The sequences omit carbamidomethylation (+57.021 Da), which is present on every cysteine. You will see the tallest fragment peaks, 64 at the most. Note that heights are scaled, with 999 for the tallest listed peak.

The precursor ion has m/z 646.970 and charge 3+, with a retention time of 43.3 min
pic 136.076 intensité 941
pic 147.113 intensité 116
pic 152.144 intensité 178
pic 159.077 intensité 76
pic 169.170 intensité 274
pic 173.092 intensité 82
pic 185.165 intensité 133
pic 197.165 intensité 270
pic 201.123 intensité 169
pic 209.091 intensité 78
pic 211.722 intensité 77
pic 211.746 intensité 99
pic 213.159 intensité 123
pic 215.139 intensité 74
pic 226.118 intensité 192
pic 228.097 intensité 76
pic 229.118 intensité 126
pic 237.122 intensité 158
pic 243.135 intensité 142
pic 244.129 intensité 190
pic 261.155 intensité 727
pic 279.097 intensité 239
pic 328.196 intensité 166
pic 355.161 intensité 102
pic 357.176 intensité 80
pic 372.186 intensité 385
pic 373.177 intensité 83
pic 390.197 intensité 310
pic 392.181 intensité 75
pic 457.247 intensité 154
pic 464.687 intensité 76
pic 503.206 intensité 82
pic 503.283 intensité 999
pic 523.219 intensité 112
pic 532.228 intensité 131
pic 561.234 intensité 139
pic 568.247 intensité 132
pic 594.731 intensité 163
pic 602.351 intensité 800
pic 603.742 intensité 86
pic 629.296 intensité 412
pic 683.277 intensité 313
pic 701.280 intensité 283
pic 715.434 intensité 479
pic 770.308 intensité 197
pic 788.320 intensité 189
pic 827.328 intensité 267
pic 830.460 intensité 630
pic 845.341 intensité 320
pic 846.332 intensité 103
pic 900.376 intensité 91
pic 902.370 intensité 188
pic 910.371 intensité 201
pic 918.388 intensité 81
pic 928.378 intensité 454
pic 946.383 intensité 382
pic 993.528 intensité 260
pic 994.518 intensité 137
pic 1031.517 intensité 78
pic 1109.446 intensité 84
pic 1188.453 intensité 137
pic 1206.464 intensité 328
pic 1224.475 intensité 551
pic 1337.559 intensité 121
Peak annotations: 136.076 [imm Y]; 147.113 [y1]; 159.077 [int. GT]; 173.092 [a2]; 185.165 [int. LV-CO]; 201.123 [int. DL-CO]; 213.159 [int. LV]; 228.097 [b4-NH3^2]; 229.118 [int. DL]; 243.135 [y4-H2O^2]; 244.129 [y2-NH3]; 261.155 [y2]; 279.097 [int. YD]; 357.176 [int. LEN]; 372.186 [y3-H2O]; 390.197 [y3]; 392.181 [int. YDL]; 464.687 [b9-H2O^2]; 503.283 [y4]; 568.247 [b5-H2O]; 602.351 [y5]; 603.742 [b11-H2O^2]; 683.277 [b6-H2O]; 701.280 [b6]; 715.434 [y6]; 770.308 [b7-H2O]; 788.320 [b7]; 827.328 [b8-H2O]; 830.460 [y7]; 845.341 [b8]; 918.388 [a9]; 928.378 [b9-H2O]; 946.383 [b9]; 993.528 [y8]; 1109.446 [b10]; 1206.464 [b11-H2O]; 1224.475 [b11]; 1337.559 [b12]
ID: EADRNDSGTYDLVLENK (confidence 99%)
Modified residues: none
Elemental formula: C80H127N23O33
Intensity explained: 74%
Protein: Titin (Ttn, A2ASS6)
Protein positions: 31985-32001
Species: Mus musculus
Order not fixed by the main ion series: E1-D6

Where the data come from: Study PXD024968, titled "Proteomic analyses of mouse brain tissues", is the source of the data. The sample was taken from Mus musculus. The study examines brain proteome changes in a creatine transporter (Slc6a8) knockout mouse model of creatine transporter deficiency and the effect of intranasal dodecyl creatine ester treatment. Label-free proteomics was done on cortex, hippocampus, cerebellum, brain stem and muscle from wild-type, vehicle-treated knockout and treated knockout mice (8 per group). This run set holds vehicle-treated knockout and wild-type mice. Protease for the digest: trypsin. MS/MS on Q Exactive HF, fragmentation by HCD.